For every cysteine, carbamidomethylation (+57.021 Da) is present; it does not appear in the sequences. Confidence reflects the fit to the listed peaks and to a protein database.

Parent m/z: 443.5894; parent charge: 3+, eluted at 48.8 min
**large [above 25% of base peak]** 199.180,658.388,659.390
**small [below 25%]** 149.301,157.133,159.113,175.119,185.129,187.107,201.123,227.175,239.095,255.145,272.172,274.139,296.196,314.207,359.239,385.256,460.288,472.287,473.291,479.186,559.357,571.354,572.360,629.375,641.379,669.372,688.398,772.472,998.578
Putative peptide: ALQSAGLEVTAIR
Match confidence: strong, 90%
Alternatives: none close
Share of listed intensity explained: 11%
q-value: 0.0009
Neutral mass: 1327.746 Da
Fragment annotation:
y(4): 460.288
y(5): 559.357
y(6): 688.398
y(1): 175.119
y(3): 359.239
a(2): 157.133
b(2): 185.129
Likely interfering peptide: LISVSLPR (2+, m/z 442.78): b(2) 227.175, y(2) 272.172, b(3) 314.207, y(3) 385.256, y(4) 472.287, y(5) 571.354, y(6) 658.388

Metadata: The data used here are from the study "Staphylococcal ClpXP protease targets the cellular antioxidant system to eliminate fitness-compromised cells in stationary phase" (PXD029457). The sample was taken from Staphylococcus aureus. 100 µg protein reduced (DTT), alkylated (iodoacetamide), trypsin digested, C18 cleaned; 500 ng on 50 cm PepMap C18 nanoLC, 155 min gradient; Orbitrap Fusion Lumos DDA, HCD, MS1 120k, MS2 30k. Peptides were generated by digestion with trypsin. The experiment used Orbitrap Fusion Lumos as its mass spectrometer.